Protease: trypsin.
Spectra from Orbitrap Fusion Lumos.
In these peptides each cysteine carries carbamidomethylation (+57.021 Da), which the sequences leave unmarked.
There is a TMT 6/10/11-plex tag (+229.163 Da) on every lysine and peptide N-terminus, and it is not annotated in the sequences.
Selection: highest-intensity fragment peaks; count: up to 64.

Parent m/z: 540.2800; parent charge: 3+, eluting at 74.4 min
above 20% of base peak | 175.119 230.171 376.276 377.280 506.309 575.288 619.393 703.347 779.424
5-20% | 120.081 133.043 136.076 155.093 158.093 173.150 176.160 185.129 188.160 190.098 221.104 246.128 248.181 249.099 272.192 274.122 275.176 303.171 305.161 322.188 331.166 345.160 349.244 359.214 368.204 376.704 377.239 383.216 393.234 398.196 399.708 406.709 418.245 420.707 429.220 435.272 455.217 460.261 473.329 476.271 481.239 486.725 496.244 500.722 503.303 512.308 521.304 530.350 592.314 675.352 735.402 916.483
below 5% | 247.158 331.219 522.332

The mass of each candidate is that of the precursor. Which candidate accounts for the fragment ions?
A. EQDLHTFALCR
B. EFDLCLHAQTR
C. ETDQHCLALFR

The answer is C, ETDQHCLALFR. Matches (b and y ions) = 2 for A, 2 for B and 13 for C.

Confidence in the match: secure, 99%
What each peak is: 120.081 [immonium F] | 133.043 [immonium C(cam)] | 158.093 [y1-NH3+] | 175.119 [y1+] | 185.129 [LA internal] | 230.171 [cleaved tag] | 246.128 [CL-CO internal] | 274.122 [CL internal] | 305.161 [y2-NH3+] | 322.188 [y2+] | 331.219 [a1+] | 345.160 [CLA internal] | 359.214 [b1+] | 418.245 [y3-NH3+] | 420.707 [b5++] | 435.272 [y3+] | 460.261 [b2+] | 500.722 [b6++] | 506.309 [y4+] | 575.288 [b3+] | 619.393 [y5+] | 675.352 [a4+] | 703.347 [b4+] | 779.424 [y6+] | 916.483 [y7+]